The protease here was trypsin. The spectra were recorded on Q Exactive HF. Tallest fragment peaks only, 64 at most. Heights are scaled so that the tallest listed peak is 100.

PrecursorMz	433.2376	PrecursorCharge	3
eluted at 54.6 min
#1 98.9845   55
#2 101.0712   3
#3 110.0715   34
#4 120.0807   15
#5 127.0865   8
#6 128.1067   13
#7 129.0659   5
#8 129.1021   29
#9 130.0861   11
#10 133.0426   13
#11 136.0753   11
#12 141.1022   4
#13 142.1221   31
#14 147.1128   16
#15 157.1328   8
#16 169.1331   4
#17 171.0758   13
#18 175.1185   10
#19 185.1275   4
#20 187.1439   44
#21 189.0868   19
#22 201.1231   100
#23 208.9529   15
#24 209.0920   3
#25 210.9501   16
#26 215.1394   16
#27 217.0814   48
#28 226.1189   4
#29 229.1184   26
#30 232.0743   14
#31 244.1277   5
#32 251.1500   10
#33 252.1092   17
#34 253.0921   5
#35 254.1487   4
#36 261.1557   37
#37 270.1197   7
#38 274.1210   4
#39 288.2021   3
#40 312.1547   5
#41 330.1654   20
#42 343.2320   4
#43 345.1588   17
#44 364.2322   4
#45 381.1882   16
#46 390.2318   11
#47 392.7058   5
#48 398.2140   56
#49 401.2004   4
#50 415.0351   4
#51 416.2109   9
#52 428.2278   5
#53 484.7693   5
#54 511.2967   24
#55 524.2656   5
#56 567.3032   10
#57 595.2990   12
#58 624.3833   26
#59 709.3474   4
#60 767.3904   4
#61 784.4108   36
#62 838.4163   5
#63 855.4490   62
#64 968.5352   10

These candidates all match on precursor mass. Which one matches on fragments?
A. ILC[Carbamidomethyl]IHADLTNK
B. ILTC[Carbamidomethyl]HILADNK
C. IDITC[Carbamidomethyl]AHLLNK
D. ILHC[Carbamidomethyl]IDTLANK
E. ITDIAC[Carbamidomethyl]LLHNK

The answer is E.

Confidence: 0.99
Identified fragments: 147.11 -> y1 +K, 261.16 -> y2 +N, 398.21 -> y3 +H, 511.30 -> y4 +L, 624.38 -> y5 +L, 784.41 -> y6 +C[Carbamidomethyl], 392.71 -> y6(2+), 855.45 -> y7 +A, 428.23 -> y7(2+), 968.54 -> y8 +I, 484.77 -> y8(2+), 215.14 -> b2 +IT, 330.17 -> b3 +D, 129.10 -> y1-18, 130.09 -> y1-17, 244.13 -> y2-17, 381.19 -> y3-17, 767.39 -> y6-17, 838.42 -> y7-17, 312.15 -> b3-18, 187.14 -> a2, 157.13 -> int(IA-28), 185.13 -> int(IA), 189.09 -> int(TD-28), 201.12 -> int(DI-28), 217.08 -> int(TD), 229.12 -> int(DI), 232.07 -> int(AC[Carbamidomethyl]), 251.15 -> int(LH), 252.11 -> int(HN), 274.12 -> int(C[Carbamidomethyl]L), 345.16 -> int(IAC[Carbamidomethyl]), 364.23 -> int(LLH), 401.20 -> int(TDIA), 524.27 -> int(C[Carbamidomethyl]LLH), 110.07 -> immonium H, 133.04 -> immonium C(cam)